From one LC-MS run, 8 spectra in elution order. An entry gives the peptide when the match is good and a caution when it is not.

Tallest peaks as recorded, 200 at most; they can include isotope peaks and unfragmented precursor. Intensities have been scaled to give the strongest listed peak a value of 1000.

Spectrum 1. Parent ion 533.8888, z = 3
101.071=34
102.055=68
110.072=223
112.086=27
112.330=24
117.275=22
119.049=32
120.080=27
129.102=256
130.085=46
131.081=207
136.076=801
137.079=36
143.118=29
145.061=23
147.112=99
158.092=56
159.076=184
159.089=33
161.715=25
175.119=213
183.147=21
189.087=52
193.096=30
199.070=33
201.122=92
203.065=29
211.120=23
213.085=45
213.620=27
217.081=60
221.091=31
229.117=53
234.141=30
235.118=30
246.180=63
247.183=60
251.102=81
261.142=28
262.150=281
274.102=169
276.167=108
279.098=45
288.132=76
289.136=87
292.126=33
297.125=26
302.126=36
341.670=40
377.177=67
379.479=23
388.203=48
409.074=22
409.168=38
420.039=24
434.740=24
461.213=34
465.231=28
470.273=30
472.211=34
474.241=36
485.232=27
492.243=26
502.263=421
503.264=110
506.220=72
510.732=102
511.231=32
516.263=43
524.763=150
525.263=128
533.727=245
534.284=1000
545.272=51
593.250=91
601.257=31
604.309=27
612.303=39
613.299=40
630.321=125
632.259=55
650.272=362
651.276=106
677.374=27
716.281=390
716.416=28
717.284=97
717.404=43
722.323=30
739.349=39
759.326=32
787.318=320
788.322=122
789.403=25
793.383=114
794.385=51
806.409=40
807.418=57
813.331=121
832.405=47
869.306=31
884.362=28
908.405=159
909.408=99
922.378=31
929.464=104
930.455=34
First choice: ARDEEDAYGSEDSR, 99%
Error: +0.1 ppm
Intensity explained: 37%
Protein match: GTPase, IMAP family member 1 (Gimap1, Q3TFI6)
Position in protein: 7-20
Species: Mus musculus
Ions assigned: 102.055 [immonium E]; 112.086 [immonium R-NH3]; 136.076 [immonium Y]; 137.079 [immonium Y isotope]; 158.092 [y(1)-NH3]; 175.119 [y(1)]; 211.120 [b(2)-NH3]; 262.150 [y(2)]; 274.102 [internal GSE]; 292.126 [b(5)-H2O++]; 297.125 [y(5)++]; 377.177 [y(3)]; 472.211 [b(4)]; 506.220 [y(4)]; 593.250 [y(5)]; 601.257 [b(5)]; 632.259 [y(6)-H2O]; 650.272 [y(6)]; 651.276 [y(6) isotope]; 716.281 [b(6)]; 717.284 [b(6) isotope]; 759.326 [a(7)]; 787.318 [b(7)]; 788.322 [b(7) isotope]; 813.331 [y(7)]; 884.362 [y(8)]

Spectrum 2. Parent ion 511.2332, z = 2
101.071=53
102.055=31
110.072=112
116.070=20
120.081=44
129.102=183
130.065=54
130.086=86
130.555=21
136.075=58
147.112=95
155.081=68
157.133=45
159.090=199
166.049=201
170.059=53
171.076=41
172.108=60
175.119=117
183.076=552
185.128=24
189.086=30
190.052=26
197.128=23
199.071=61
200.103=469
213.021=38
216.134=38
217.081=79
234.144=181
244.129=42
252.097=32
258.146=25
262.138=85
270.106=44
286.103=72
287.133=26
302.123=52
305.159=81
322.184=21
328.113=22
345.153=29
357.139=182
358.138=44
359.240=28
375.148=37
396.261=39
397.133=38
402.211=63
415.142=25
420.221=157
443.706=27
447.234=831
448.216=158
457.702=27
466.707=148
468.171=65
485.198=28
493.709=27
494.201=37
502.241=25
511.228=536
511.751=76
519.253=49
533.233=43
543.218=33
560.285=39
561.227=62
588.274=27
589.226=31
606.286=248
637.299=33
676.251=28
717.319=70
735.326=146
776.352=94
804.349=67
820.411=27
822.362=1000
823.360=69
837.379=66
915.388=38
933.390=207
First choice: AQSESAWS[Formyl]K, 75%
Ions assigned: 101.071 [immonium Q]; 102.055 [immonium E]; 129.102 [y(1)-H2O]; 130.086 [y(1)-NH3]; 147.112 [y(1)]; 159.090 [immonium W]; 172.108 [a(2)]; 183.076 [b(2)-NH3]; 189.086 [internal SE-CO]; 199.071 [internal SE-H2O]; 200.103 [b(2)]; 217.081 [internal SE]; 244.129 [y(2)-H2O]; 262.138 [y(2)]; 270.106 [b(3)-NH3]; 287.133 [b(3)]; 345.153 [internal SAW]; 375.148 [internal SESA]; 448.216 [y(3)]; 466.707 [y(8)-H2O++]; 485.198 [b(5)-H2O]; 511.228 [parent++]; 519.253 [y(4)]; 588.274 [y(5)-H2O]; 606.286 [y(5)]; 717.319 [y(6)-H2O]; 735.326 [y(6)]; 804.349 [y(7)-H2O]; 822.362 [y(7)]; 823.360 [y(7) isotope]; 933.390 [y(8)-NH3]

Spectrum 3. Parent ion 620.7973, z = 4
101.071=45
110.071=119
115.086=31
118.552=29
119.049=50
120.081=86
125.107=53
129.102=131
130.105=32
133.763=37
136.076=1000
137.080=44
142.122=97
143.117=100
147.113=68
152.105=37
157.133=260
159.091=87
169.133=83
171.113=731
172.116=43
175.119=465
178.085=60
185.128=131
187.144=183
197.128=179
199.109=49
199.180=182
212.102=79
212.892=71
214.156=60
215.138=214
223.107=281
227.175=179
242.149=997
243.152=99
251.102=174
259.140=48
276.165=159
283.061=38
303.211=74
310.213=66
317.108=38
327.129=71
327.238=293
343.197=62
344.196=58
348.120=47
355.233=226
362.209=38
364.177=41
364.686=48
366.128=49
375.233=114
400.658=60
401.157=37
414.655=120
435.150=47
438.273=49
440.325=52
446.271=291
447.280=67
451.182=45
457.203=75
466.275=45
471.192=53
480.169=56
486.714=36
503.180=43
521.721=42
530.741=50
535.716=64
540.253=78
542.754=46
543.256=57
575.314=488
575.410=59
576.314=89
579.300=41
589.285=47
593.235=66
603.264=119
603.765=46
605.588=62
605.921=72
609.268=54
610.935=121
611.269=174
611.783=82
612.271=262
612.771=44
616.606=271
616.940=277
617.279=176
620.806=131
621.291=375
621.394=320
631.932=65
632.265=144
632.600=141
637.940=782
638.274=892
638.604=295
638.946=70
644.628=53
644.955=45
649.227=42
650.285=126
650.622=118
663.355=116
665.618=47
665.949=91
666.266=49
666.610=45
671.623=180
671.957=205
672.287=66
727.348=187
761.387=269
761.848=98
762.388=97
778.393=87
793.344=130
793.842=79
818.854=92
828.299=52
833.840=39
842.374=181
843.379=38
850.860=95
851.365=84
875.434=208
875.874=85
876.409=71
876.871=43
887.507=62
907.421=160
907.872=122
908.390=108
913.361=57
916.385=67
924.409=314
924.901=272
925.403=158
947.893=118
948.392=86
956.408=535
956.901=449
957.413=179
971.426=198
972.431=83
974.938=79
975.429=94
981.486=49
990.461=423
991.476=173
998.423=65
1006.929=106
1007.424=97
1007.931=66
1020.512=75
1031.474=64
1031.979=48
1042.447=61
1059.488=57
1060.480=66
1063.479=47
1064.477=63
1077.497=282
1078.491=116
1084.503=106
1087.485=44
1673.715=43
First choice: LGAILTPNDGRC[Trioxidation]HLEDNM[Oxidation]YKR, 85%
Error: +0.7 ppm
Intensity explained: 53%
Protein match: Integrin beta-2 (Itgb2, P11835)
Position in protein: 276-296
Species: Mus musculus
Ions assigned: 110.071 [immonium H]; 136.076 [immonium Y]; 137.080 [immonium Y isotope]; 143.117 [a(2)]; 157.133 [internal AI-CO]; 171.113 [b(2)]; 172.116 [b(2) isotope]; 175.119 [y(1)]; 185.128 [internal AI]; 187.144 [internal LT-CO]; 197.128 [internal LT-H2O]; 199.109 [internal TP]; 199.180 [internal IL-CO]; 212.102 [internal PN]; 214.156 [a(3)]; 215.138 [internal LT]; 227.175 [internal IL]; 242.149 [b(3)]; 243.152 [b(3) isotope]; 303.211 [y(2)]; 327.129 [internal PND]; 327.238 [a(4)]; 355.233 [b(4)]; 364.177 [y(5)++]; 466.275 [y(3)]; 540.253 [internal PNDGR]; 542.754 [y(8)++]; 543.256 [y(8)++ isotope]; 605.588 [y(14)+++]; 605.921 [y(14)+++ isotope]; 637.940 [y(15)+++]; 638.274 [y(15)+++ isotope]; 638.604 [y(15)+++ 2nd isotope]; 663.355 [y(5)-CH4SO]; 671.623 [y(16)+++]; 671.957 [y(16)+++ isotope]; 672.287 [y(16)+++ 2nd isotope]; 727.348 [y(5)]; 793.344 [y(12)++]; 793.842 [y(12)++ isotope]; 818.854 [y(13)-CH4SO++]; 842.374 [y(6)]; 843.379 [y(6) isotope]; 850.860 [y(13)++]; 851.365 [y(13)++ isotope]; 875.874 [y(14)-CH4SO++]; 907.421 [y(7)-CH4SO]; 907.872 [y(14)++]; 924.409 [y(15)-CH4SO++]; 947.893 [y(15)-NH3++]; 948.392 [y(15)-NH3++ isotope]; 956.408 [y(15)++]; 956.901 [y(15)++ isotope]; 971.426 [y(7)]; 972.431 [y(7) isotope]; 998.423 [y(16)-NH3++]; 1006.929 [y(16)++]; 1007.424 [y(16)++ isotope]; 1007.931 [y(16)++ 2nd isotope]; 1020.512 [y(8)-CH4SO]; 1031.474 [y(17)-CH4SO++]; 1031.979 [y(17)-CH4SO++ isotope]; 1063.479 [y(17)++]; 1084.503 [y(8)]

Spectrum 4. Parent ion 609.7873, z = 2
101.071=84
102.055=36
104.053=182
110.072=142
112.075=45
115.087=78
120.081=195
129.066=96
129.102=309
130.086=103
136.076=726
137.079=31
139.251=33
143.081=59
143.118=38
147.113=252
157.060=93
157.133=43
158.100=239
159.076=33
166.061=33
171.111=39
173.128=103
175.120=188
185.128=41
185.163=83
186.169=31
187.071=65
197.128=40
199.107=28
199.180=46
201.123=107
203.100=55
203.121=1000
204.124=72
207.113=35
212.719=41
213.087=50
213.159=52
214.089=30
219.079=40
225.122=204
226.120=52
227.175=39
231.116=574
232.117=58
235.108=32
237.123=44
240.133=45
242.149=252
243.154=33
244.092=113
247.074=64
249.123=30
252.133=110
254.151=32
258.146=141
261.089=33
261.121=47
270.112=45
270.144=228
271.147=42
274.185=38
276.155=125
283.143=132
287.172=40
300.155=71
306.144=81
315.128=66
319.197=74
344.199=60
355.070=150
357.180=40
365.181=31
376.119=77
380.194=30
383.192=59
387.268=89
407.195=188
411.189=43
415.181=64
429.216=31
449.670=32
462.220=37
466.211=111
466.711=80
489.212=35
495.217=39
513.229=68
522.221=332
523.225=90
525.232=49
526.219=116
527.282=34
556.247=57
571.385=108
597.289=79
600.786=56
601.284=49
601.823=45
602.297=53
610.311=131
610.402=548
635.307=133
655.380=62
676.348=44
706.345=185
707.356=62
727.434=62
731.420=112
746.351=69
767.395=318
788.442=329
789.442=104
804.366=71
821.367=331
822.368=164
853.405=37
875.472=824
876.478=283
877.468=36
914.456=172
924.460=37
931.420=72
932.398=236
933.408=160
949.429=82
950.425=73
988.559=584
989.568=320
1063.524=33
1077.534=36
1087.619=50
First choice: [Formyl]-QIQDAIDMEK, 90%
Error: +0.2 ppm
Intensity explained: 31%
Protein match: ATP synthase peripheral stalk subunit b, mitochondrial (Atp5pb, Q9CQQ7)
Position in protein: 145-154
Species: Mus musculus
Ions assigned: 101.071 [immonium Q]; 102.055 [immonium E]; 104.053 [immonium M]; 129.066 [a(1)]; 129.102 [y(1)-H2O]; 130.086 [y(1)-NH3]; 147.113 [y(1)]; 157.060 [b(1)]; 242.149 [a(2)]; 243.154 [a(2) isotope]; 252.133 [b(2)-H2O]; 258.146 [y(2)-H2O]; 270.144 [b(2)]; 271.147 [b(2) isotope]; 276.155 [y(2)]; 300.155 [internal DAI]; 315.128 [internal QDA]; 376.119 [internal DME]; 380.194 [b(3)-H2O]; 407.195 [y(3)]; 411.189 [y(7)++]; 415.181 [internal DAID]; 466.211 [y(8)-H2O++]; 466.711 [y(8)-H2O++ isotope]; 495.217 [b(4)-H2O]; 513.229 [b(4)]; 522.221 [y(4)]; 523.225 [y(4) isotope]; 600.786 [parent-H2O++]; 601.284 [parent-H2O++ isotope]; 635.307 [y(5)]; 706.345 [y(6)]; 821.367 [y(7)]; 822.368 [y(7) isotope]; 931.420 [y(8)-H2O]; 932.398 [y(8)-NH3]; 933.408 [y(8)-NH3 isotope]; 949.429 [y(8)]; 950.425 [y(8) isotope]

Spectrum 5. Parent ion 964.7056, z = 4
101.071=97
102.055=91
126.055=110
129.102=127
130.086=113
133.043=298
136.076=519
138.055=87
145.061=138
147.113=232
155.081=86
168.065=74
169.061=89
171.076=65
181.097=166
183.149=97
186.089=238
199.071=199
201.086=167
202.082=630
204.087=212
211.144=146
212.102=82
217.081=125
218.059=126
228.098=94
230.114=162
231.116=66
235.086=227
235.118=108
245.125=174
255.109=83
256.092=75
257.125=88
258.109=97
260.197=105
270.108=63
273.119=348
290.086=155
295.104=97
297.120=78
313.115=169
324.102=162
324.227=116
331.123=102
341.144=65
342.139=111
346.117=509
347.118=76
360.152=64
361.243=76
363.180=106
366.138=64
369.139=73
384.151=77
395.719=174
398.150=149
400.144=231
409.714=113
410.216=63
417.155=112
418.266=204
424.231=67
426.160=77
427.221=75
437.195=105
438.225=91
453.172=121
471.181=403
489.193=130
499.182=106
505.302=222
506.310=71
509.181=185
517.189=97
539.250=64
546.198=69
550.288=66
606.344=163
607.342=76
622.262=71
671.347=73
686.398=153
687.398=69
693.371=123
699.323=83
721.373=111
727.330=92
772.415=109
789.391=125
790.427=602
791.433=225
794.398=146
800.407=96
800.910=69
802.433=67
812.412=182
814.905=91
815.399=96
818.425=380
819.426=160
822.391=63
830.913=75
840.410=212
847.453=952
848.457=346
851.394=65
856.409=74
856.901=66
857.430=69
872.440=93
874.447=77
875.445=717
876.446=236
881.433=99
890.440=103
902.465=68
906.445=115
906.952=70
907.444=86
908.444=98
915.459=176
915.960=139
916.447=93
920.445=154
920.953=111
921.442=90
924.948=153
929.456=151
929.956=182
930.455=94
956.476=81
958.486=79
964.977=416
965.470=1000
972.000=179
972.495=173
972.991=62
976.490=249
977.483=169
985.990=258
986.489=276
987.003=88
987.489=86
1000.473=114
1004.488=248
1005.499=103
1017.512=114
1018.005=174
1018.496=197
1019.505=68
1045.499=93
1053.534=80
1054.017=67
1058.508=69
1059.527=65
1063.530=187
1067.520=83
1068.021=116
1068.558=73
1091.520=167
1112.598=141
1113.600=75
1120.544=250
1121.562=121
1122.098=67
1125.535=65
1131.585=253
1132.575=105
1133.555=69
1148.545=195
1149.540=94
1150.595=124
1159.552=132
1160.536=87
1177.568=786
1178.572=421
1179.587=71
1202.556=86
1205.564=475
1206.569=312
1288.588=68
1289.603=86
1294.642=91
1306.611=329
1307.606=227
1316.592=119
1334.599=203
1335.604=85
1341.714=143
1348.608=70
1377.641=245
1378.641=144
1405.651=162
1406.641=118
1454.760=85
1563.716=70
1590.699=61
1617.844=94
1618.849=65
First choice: SGGASEPLLPHQPSLETQLYC[Carbamidomethyl]GQAEGGSEGPS[Formyl]TSGTLK, 40%; or SGGASEPLLPHQPS[Formyl]LETQLYC[Carbamidomethyl]GQAEGGSEGPSTSGTLK, 15%; or SGGASEPLLPHQPSLET[Formyl]QLYC[Carbamidomethyl]GQAEGGSEGPSTSGTLK, 10%; or SGGASEPLLPHQPSLETQLYC[Carbamidomethyl]GQAEGGS[Formyl]EGPSTSGTLK, 10%
Ions assigned (top candidate): 101.071 [immonium Q]; 102.055 [immonium E]; 129.102 [y(1)-H2O]; 130.086 [y(1)-NH3]; 133.043 [immonium C(cam)]; 136.076 [immonium Y]; 145.061 [b(2)]; 147.113 [y(1)]; 186.089 [internal GGA]; 202.082 [b(3)]; 245.125 [a(4)]; 255.109 [b(4)-H2O]; 257.125 [internal GQA]; 258.109 [internal AEG]; 260.197 [y(2)]; 270.108 [internal GPS[Formyl]]; 273.119 [b(4)]; 324.227 [internal PLL]; 331.123 [internal EGGS]; 342.139 [b(5)-H2O]; 346.117 [internal C[Carbamidomethyl]GQ]; 347.118 [internal C[Carbamidomethyl]GQ isotope]; 360.152 [b(5)]; 361.243 [y(3)]; 363.180 [internal PHQ]; 409.714 [y(8)++]; 410.216 [y(8)++ isotope]; 417.155 [internal C[Carbamidomethyl]GQA]; 418.266 [y(4)]; 427.221 [internal SEPL]; 438.225 [y(9)++]; 471.181 [b(6)-H2O]; 489.193 [b(6)]; 505.302 [y(5)]; 506.310 [y(5) isotope]; 509.181 [internal YC[Carbamidomethyl]GQ]; 606.344 [y(6)]; 607.342 [y(6) isotope]; 686.398 [internal PLLPHQ]; 687.398 [internal PLLPHQ isotope]; 699.323 [b(8)]; 721.373 [y(7)]; 794.398 [b(9)-H2O]; 800.407 [y(8)-H2O]; 812.412 [b(9)]; 818.425 [y(8)]; 819.426 [y(8) isotope]; 857.430 [y(9)-H2O]; 875.445 [y(9)]; 876.446 [y(9) isotope]; 906.445 [b(18)-H2O++]; 906.952 [b(18)-H2O++ isotope]; 915.459 [b(18)++]; 915.960 [b(18)++ isotope]; 972.000 [b(19)++]; 972.495 [b(19)++ isotope]; 972.991 [b(19)++ 2nd isotope]; 1004.488 [y(10)]; 1005.499 [y(10) isotope]; 1053.534 [b(20)++]; 1091.520 [y(11)]; 1133.555 [b(21)++]; 1148.545 [y(12)]; 1149.540 [y(12) isotope]; 1205.564 [y(13)]; 1206.569 [y(13) isotope]; 1316.592 [y(14)-H2O]; 1334.599 [y(14)]; 1335.604 [y(14) isotope]; 1405.651 [y(15)]

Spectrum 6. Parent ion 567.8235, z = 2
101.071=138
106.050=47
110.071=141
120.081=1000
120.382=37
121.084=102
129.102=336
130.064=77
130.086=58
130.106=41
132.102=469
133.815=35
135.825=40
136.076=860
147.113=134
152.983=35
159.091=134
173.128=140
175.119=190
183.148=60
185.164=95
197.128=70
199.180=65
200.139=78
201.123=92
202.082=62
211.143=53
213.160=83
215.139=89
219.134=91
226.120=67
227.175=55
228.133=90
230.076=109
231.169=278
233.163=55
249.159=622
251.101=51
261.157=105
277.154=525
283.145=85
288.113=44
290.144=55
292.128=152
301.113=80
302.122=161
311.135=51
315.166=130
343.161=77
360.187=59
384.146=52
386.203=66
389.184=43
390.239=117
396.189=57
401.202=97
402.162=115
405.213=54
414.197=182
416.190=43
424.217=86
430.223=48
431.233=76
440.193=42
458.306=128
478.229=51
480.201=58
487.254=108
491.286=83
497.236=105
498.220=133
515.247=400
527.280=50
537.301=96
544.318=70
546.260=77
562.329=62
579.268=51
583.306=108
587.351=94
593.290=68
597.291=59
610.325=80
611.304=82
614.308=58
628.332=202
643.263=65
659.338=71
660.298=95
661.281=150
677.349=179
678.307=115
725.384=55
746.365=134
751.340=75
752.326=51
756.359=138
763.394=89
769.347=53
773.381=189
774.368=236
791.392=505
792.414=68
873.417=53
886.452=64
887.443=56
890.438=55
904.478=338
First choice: IYLTADNLVL, 99%
Error: -0.7 ppm
Intensity explained: 39%
Protein match: Prohibitin-2 (Phb2, O35129)
Position in protein: 271-280
Species: Mus musculus
Ions assigned: 132.102 [y(1)]; 136.076 [immonium Y]; 213.160 [y(2)-H2O]; 231.169 [y(2)]; 249.159 [a(2)]; 277.154 [b(2)]; 301.113 [internal ADN]; 343.161 [internal DNL]; 390.239 [b(3)]; 401.202 [internal LTAD]; 402.162 [internal TADN]; 414.197 [internal ADNL]; 491.286 [b(4)]; 544.318 [b(5)-H2O]; 562.329 [b(5)]; 659.338 [b(6)-H2O]; 677.349 [b(6)]; 763.394 [a(7)]; 773.381 [b(7)-H2O]; 774.368 [b(7)-NH3]; 791.392 [b(7)]; 887.443 [b(8)-NH3]; 904.478 [b(8)]

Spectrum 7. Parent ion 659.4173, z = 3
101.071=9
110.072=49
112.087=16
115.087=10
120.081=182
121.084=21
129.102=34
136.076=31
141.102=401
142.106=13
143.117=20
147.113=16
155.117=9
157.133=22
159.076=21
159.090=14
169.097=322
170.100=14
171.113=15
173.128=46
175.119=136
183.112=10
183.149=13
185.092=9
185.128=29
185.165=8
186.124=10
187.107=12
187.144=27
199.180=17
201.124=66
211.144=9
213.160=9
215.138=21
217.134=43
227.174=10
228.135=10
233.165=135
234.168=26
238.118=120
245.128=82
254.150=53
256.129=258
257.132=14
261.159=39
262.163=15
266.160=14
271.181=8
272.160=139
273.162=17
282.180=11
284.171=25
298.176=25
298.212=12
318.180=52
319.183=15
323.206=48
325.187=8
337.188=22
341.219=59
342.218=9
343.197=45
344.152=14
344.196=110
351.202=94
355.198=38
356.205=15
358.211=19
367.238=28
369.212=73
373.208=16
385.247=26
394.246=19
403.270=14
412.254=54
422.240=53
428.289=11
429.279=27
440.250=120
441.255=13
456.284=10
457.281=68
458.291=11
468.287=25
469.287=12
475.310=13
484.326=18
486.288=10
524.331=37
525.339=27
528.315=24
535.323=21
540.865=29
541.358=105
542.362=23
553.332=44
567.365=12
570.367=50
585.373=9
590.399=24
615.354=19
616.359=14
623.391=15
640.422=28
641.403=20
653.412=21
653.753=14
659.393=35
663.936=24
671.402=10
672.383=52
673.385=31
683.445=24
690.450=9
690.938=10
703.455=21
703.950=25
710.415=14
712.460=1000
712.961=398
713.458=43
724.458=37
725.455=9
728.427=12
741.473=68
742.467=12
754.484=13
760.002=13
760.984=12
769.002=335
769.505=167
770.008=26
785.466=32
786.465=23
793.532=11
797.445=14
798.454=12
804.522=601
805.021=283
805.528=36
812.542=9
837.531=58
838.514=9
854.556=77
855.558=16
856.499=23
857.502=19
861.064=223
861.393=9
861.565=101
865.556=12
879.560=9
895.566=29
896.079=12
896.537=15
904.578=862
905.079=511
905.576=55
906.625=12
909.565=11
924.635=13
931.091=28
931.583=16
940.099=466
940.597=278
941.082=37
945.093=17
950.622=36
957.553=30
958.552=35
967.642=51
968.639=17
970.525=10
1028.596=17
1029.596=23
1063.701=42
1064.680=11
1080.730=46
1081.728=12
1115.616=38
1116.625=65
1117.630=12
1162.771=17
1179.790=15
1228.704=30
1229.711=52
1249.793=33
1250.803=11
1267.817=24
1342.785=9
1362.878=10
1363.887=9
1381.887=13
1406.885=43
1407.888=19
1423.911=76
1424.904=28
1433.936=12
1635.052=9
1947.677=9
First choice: PASLALPFVLILTVPLRR, 99%
Error: -2.3 ppm
Intensity explained: 82%
Protein match: Band 3 anion transport protein (Slc4a1, P04919)
Position in protein: 872-889
Species: Mus musculus
Ions assigned: 112.087 [immonium R-NH3]; 120.081 [immonium F]; 121.084 [immonium F isotope]; 141.102 [a(2)]; 142.106 [a(2) isotope]; 157.133 [internal LA-CO]; 159.076 [internal AS]; 169.097 [b(2)]; 170.100 [b(2) isotope]; 173.128 [internal SL-CO]; 175.119 [y(1)]; 183.112 [internal SL-H2O]; 183.149 [internal LP-CO]; 185.128 [internal LA]; 185.165 [internal VL-CO]; 187.144 [internal LT-CO]; 199.180 [internal LI-CO]; 201.124 [internal SL]; 211.144 [internal LP]; 213.160 [internal VL]; 215.138 [internal LT]; 217.134 [internal PF-CO]; 227.174 [internal LI]; 228.135 [a(3)]; 238.118 [b(3)-H2O]; 245.128 [internal PF]; 254.150 [internal ASL-H2O]; 256.129 [b(3)]; 257.132 [b(3) isotope]; 271.181 [y(4)++]; 272.160 [internal ASL]; 273.162 [internal ASL isotope]; 282.180 [internal ALP]; 298.176 [internal TVP]; 298.212 [internal LAL]; 341.219 [a(4)]; 342.218 [a(4) isotope]; 343.197 [internal ASLA]; 344.196 [internal PFV]; 351.202 [b(4)-H2O]; 358.211 [internal LPF]; 369.212 [b(4)]; 412.254 [a(5)]; 422.240 [b(5)-H2O]; 440.250 [b(5)]; 441.255 [b(5) isotope]; 457.281 [internal LPFV]; 484.326 [y(8)++]; 524.331 [y(4)-NH3]; 525.339 [a(6)]; 535.323 [b(6)-H2O]; 540.865 [y(9)++]; 541.358 [y(4)]; 542.362 [y(4) isotope]; 553.332 [b(6)]; 570.367 [internal PFVLI]; 590.399 [y(10)++]; 640.422 [y(5)]; 653.412 [parent-H2O+++]; 663.936 [y(11)++]; 683.445 [internal PFVLIL]; 703.455 [y(12)-H2O++]; 703.950 [y(12)-NH3++]; 712.460 [y(12)++]; 712.961 [y(12)++ isotope]; 713.458 [y(12)++ 2nd isotope]; 741.473 [y(6)]; 760.002 [y(13)-H2O++]; 769.002 [y(13)++]; 769.505 [y(13)++ isotope]; 770.008 [y(13)++ 2nd isotope]; 804.522 [y(14)++]; 805.021 [y(14)++ isotope]; 805.528 [y(14)++ 2nd isotope]; 837.531 [y(7)-NH3]; 854.556 [y(7)]; 855.558 [y(7) isotope]; 861.064 [y(15)++]; 861.565 [y(15)++ isotope]; 895.566 [y(16)-H2O++]; 904.578 [y(16)++]; 905.079 [y(16)++ isotope]; 905.576 [y(16)++ 2nd isotope]; 931.091 [y(17)-H2O++]; 940.099 [y(17)++]; 940.597 [y(17)++ isotope]; 950.622 [y(8)-NH3]; 967.642 [y(8)]; 968.639 [y(8) isotope]; 1063.701 [y(9)-NH3]; 1080.730 [y(9)]; 1081.728 [y(9) isotope]; 1162.771 [y(10)-NH3]; 1179.790 [y(10)]; 1406.885 [y(12)-NH3]; 1407.888 [y(12)-NH3 isotope]; 1423.911 [y(12)]; 1424.904 [y(12) isotope]

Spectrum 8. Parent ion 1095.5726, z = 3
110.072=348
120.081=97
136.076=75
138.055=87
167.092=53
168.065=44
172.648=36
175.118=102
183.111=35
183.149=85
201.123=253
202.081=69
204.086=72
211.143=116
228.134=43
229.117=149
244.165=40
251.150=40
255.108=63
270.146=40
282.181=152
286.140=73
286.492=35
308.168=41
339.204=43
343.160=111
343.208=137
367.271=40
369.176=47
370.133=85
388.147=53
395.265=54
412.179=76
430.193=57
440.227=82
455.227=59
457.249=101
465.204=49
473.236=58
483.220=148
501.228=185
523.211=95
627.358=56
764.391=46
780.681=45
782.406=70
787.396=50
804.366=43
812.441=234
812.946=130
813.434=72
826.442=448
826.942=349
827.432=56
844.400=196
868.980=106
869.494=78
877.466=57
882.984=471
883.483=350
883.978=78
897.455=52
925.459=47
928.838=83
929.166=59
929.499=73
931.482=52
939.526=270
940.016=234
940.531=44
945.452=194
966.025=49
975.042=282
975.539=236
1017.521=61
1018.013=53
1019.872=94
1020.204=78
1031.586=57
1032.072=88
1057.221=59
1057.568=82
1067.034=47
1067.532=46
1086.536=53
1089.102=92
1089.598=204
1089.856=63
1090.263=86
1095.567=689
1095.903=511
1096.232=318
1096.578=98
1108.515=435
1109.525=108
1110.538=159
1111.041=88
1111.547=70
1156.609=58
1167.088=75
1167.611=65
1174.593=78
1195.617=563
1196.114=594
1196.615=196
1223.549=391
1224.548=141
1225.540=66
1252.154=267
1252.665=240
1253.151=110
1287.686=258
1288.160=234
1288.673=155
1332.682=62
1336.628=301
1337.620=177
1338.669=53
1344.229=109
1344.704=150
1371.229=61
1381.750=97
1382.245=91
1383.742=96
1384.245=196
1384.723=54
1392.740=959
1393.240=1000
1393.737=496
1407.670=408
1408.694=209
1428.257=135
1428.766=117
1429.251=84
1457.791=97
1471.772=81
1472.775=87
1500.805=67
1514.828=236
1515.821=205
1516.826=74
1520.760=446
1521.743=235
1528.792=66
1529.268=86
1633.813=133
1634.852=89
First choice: no reliable match

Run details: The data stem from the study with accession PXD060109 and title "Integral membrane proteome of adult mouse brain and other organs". The sample is from Mus musculus. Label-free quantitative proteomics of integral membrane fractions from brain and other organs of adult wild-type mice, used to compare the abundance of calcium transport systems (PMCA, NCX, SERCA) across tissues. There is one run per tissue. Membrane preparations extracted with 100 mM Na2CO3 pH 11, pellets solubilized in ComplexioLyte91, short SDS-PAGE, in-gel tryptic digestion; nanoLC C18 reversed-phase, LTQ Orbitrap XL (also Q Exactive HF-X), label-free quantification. Cleavage enzyme: trypsin.